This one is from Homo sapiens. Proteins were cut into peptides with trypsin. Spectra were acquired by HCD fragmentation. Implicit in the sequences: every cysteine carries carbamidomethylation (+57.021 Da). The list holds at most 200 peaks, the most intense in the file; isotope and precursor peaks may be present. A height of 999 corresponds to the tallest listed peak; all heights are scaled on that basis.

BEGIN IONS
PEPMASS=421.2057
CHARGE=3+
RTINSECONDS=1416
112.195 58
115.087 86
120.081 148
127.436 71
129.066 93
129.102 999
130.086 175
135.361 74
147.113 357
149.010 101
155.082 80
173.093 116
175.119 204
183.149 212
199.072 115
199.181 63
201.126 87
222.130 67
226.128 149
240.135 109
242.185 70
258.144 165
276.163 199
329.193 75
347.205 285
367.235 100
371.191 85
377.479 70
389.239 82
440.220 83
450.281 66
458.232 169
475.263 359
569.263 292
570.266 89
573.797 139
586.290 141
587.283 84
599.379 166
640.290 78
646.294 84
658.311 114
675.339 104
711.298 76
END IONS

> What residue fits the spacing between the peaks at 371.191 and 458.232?
Measured gap 87.041 versus residue mass 87.032: a match to serine (S).

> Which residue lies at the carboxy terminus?
Residue: arginine (R).

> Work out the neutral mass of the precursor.
M = (m/z − 1.00728) × 3 = 1260.595 Da.

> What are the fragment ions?
* 175.12 = y1
* 276.16 = y2
* 347.21 = y3
* 475.26 = y4
* 675.34 = y6
* 371.19 = b3
* 458.23 = b4
* 658.31 = b6
* 329.19 = y3-18
* 586.29 = y5-18
* 587.28 = y5-17
* 440.22 = b4-18
* 569.26 = b5-18
* 640.29 = b6-18
* 570.27 = b5-18 isotope

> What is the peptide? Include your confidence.
QELSEAEQATR
Match confidence: 0.99

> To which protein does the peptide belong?
Complement C3 (C3, P01024), residues 429 to 439.

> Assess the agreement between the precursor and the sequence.
The theoretical value, m/z 421.2055, yields a relative error of +0.5 ppm.

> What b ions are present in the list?
b3, b4 and b6.